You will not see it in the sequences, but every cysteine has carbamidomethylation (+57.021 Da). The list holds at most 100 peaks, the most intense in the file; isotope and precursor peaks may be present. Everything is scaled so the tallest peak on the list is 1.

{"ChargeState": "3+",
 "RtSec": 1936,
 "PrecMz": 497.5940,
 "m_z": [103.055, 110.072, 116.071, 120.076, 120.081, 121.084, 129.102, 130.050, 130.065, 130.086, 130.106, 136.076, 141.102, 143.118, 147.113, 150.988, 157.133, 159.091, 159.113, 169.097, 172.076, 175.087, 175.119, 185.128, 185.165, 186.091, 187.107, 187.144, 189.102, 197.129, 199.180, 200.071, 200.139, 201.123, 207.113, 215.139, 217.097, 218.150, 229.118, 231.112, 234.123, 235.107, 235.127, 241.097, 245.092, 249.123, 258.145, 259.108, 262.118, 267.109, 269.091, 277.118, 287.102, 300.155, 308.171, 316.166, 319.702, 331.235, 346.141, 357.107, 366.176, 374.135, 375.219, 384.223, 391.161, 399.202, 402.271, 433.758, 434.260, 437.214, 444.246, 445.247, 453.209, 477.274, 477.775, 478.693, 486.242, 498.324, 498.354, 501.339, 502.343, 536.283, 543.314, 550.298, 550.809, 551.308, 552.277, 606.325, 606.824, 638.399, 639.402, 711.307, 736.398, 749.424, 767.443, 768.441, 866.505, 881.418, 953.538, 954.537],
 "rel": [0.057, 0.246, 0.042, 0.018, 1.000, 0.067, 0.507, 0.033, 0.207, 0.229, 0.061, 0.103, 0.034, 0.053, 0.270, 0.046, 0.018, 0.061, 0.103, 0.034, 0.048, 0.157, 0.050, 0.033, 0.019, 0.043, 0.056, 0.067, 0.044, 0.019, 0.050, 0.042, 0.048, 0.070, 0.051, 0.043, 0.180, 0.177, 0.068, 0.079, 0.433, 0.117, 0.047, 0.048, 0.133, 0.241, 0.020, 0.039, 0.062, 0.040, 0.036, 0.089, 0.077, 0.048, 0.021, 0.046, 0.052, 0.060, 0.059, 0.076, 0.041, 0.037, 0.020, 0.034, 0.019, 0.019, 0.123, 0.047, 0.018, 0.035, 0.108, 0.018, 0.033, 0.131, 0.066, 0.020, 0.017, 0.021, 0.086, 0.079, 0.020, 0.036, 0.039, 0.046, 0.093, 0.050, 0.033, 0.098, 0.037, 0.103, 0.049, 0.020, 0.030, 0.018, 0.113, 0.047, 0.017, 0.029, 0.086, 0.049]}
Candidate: NFEFSVEHVALAK
P(correct): 99%
Alternative assignments: n/a
PTMs: none | Elemental formula: C69H103N17O20 | Explained intensity: 72% | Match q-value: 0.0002 | Source protein: Coenzyme A biosynthesis bifunctional protein CoaBC (coaBC, C7G6R9) | Location: 94-106 | Residues the ladder does not order: N1-F2
Peak labels: 120.081: imm. F | 129.102: y1-H2O | 234.123: a2 | 147.113: y1 | 110.072: imm. H | 249.123: int FE-CO | 130.086: y1-NH3 | 217.097: int FS-H2O | 218.150: y2 | 245.092: b2-NH3 | 477.274: y9^2+ | 402.271: y4 | 235.107: int FS | 767.443: y7 | 159.113: int SV-CO | 638.399: y6 | 606.325: y11-H2O^2+ | 550.809: y10^2+ | 277.118: int FE | 953.538: y9 | 501.339: y5 | 201.123: y2-NH3 | 229.118: int VE | 121.084: imm. F isotope | 477.775: y9^2+ isotope | 262.118: b2 | 331.235: y3 | 187.107: int SV | 319.702: y6^2+ | 207.113: int FS-CO | 551.308: y10^2+ isotope | 954.537: y9 isotope | 639.402: y6 isotope | 200.139: y2-H2O | 235.127: a2 isotope | 768.441: y7 isotope | 433.758: y8^2+ | 366.176: int VEH | 267.109: int EH | 259.108: int FE-H2O | 374.135: b3-NH3 | 606.824: y11-H2O^2+ isotope | 437.214: int EHVA | 169.097: int SV-H2O | 384.223: y7^2+ | 185.128: int AL | 453.209: int SVEH | 308.171: int HVA | 375.219: y7-H2O^2+ | 502.343: y5 isotope | 391.161: b3 | 157.133: int AL-CO | 434.260: y8^2+ isotope | 749.424: y7-H2O | 866.505: y8

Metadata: The sample derives from Roseburia intestinalis L1-82. Sample conditions: strain: L1-82; genome: PRJNA30005; medium: YCFA with 0.5% acetylated galactoglucomannan; time: mid-exponential phase. Proteins were digested with trypsin. Spectra from Q Exactive, fragmentation method HCD.